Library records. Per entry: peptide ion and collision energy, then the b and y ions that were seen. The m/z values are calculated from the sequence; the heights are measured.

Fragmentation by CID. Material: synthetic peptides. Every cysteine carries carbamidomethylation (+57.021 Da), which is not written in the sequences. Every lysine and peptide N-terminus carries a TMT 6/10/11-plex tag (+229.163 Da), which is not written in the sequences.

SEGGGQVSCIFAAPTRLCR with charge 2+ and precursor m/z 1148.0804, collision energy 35
446.24	11	b2
448.23	6	y3
560.29	13	b4
604.33	4	y4
617.31	6	b5
726.37	2	y12++
745.37	23	b6
775.90	4	y13++
802.44	8	y6
844.44	21	b7
868.44	8	y15++
873.47	6	y7
896.95	6	y16++
924.47	9	b16++
925.46	100	y17++
931.47	11	b8
944.51	4	y8
981.01	9	b17++
989.98	17	y18++
1061.02	45	b18++
1091.50	17	b9
1204.58	21	b10
1351.65	21	b11
1364.69	4	y11
1422.69	28	b12
1451.72	8	y12
1493.73	32	b13
1691.83	4	b15
1735.87	4	y15
1847.93	2	b16
1849.92	2	y17

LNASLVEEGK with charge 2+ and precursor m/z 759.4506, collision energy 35
343.25	31	b1
376.28	16	y1
433.30	100	y2
457.30	47	b2
528.33	35	b3
562.34	65	y3
588.33	2	y9++
615.37	50	b4
691.38	84	y4
728.45	75	b5
790.45	80	y5
827.52	70	b6
903.53	41	y6
956.56	75	b7
990.57	66	y7
1061.60	36	y8
1085.60	72	b8
1142.63	15	b9
1175.65	84	y9

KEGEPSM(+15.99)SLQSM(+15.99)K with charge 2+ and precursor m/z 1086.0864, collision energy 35
587.43	25	b1
716.47	38	b2
902.53	100	b4
1269.64	50	y9
1455.70	25	y11
1561.83	12	b10
1584.74	12	y12

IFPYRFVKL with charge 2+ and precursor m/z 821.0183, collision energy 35
343.25	35	b1
446.30	2	y5++
453.77	2	b5++
489.36	16	y2
490.32	38	b2
527.31	12	b6++
527.83	4	y6++
576.36	21	y7++
576.84	14	b7++
587.38	5	b3
588.43	10	y3
649.89	16	y8++
735.50	18	y4
750.44	6	b4
755.47	100	b8++
891.60	7	y5
906.54	4	b5
1053.61	3	b6
1054.66	6	y6
1151.71	37	y7
1152.68	23	b7
1298.78	35	y8

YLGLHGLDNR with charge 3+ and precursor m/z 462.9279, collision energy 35
175.12	1	y1
289.16	42	y2
356.18	12	y6++
393.23	5	b1
404.19	3	y3
407.24	25	b5++
435.76	10	b6++
492.30	4	b7++
517.27	3	y4
549.81	100	b8++
563.34	5	b3
574.29	29	y5
606.83	4	b9++
676.42	24	b4
711.35	2	y6

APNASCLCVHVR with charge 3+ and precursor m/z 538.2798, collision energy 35
175.12	8	y1
206.13	2	y3++
255.66	2	y4++
274.19	9	y2
301.21	8	b1
392.22	16	y6++
398.26	5	b2
411.25	24	y3
472.23	24	y7++
510.31	50	y4
512.30	36	b3
515.75	45	y8++
551.27	4	y9++
583.34	26	b4
608.29	3	y10++
656.82	11	y11++
670.37	100	b5
719.86	23	b11++
783.43	40	y6
830.40	21	b6
943.49	20	b7
1030.49	3	y8
1103.52	1	b8
1202.59	2	b9

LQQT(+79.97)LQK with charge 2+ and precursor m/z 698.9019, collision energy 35
343.25	13	b1
376.28	42	y1
399.72	2	y4++
463.75	1	y5++
471.31	22	b2
504.33	24	y2
527.78	2	y6++
599.37	25	b3
617.42	100	y3
780.39	7	b4
798.43	5	y4
893.47	3	b5
926.49	2	y5
1021.53	20	b6

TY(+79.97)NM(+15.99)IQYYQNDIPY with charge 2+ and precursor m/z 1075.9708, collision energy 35
574.25	2	b2
621.29	5	y5
688.29	3	b3
749.35	6	y6
835.33	4	b4
912.41	4	y7
948.41	18	b5
1203.53	7	y9
1239.53	24	b7
1316.62	1	y10
1402.60	18	b8
1530.65	3	b9
1577.69	3	y12
1644.70	1	b10
1759.72	3	b11
1872.81	100	b12

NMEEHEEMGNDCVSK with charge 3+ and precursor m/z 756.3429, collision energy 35
344.21	1	b1
361.71	1	y4++
376.28	15	y1
435.70	22	b5++
463.31	62	y2
475.25	2	b2
476.24	1	y6++
500.22	29	b6++
562.38	27	y3
564.75	100	b7++
570.27	4	y8++
604.30	20	b3
630.27	35	b8++
634.79	2	y9++
658.78	33	b9++
699.32	4	y10++
715.80	21	b10++
722.41	43	y4
733.34	25	b4
767.85	4	y11++
773.31	30	b11++
832.37	6	y12++
837.43	22	y5
853.33	30	b12++
870.40	17	b5
902.86	35	b13++
946.38	8	b14++
951.48	14	y6
999.44	8	b6
1008.50	36	y7
1128.48	8	b7
1139.54	14	y8
1259.52	4	b8
1268.58	6	y9
1316.54	1	b9
1397.62	2	y10

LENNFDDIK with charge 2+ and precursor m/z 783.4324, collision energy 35
343.25	9	b1
376.28	19	y1
472.30	15	b2
489.36	95	y2
490.77	21	y6++
586.34	9	b3
604.39	47	y3
700.38	8	b4
719.41	13	y4
847.45	6	b5
866.48	8	y5
962.48	52	b6
980.53	10	y6
1077.51	100	b7
1094.57	15	y7
1190.59	11	b8
1223.61	11	y8

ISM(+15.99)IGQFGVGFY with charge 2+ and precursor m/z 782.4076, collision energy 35
329.15	11	y2
343.25	13	b1
386.17	30	y3
430.29	4	b2
485.24	6	y4
542.26	32	y5
577.32	9	b3
689.33	32	y6
690.41	32	b4
747.43	9	b5
817.39	4	y7
874.41	15	y8
875.49	47	b6
987.49	9	y9
1022.55	51	b7
1079.58	17	b8
1134.53	4	y10
1178.64	100	b9
1221.56	11	y11
1235.67	30	b10